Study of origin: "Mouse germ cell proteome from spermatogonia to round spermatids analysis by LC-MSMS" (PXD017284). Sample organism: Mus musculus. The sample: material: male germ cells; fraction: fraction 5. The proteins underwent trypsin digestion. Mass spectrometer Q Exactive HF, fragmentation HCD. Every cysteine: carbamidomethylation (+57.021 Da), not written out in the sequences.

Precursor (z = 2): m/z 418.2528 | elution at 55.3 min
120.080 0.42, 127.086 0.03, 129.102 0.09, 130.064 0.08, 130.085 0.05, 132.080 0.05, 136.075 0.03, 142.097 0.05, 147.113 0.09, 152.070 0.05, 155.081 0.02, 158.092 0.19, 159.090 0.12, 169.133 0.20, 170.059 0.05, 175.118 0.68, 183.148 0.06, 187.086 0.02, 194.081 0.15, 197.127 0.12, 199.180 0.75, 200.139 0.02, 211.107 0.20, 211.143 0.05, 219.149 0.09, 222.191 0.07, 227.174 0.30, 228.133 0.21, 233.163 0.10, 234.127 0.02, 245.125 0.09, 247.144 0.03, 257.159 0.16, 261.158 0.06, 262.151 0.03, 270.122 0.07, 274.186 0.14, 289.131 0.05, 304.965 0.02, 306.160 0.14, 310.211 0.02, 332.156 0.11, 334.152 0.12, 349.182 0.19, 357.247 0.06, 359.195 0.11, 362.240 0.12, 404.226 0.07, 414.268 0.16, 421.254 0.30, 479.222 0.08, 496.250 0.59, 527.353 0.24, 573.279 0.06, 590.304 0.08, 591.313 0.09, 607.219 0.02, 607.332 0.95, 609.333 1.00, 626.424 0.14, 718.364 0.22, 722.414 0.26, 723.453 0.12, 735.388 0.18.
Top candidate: ILIFSSR
Estimated confidence: confident, 99%
Mods: none
Molecular formula: C39H66N10O10
Error: -6.3 ppm
Bond coverage: 6 of 6
Source protein: Ribosome biogenesis protein BRX1 homolog (Brix1, Q9DCA5)
Residues: 62-68
Protein's organism: Mus musculus
Precursor neutral mass: 834.491 Da
Residues the ladder does not order: none
Assigned peaks: imm F = 120.080, y1-NH3 = 158.092, y1 = 175.118, a2 = 199.180, b2 = 227.174, internal IF-CO = 233.163, y2-NH3 = 245.125, internal IF = 261.158, y2 = 262.151, y3-NH3 = 332.156, y3 = 349.182, y4-NH3 = 479.222, y4 = 496.250, y5 = 609.333, y6 = 722.414